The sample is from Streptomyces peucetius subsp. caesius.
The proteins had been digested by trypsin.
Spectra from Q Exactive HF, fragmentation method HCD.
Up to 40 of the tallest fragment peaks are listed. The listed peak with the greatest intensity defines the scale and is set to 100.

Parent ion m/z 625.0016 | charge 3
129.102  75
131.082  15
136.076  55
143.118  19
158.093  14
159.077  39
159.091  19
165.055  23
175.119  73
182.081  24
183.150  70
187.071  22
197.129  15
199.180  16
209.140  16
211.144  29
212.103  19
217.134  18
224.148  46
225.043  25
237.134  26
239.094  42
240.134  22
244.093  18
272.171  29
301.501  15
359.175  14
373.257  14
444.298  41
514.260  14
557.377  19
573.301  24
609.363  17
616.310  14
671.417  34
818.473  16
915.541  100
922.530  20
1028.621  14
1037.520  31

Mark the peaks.
175.119 → y1 +R
373.257 → y3 +VV
444.298 → y4 +A
557.377 → y5 +L
671.417 → y6 +N
818.473 → y7 +F
915.541 → y8 +P
1028.621 → y9 +L
159.077 → b2 +TG
158.093 → y1-NH3
131.082 → a2

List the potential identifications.
TGEQDGEKLPFNLAVVR
How sure: 0.99
Other contenders: none found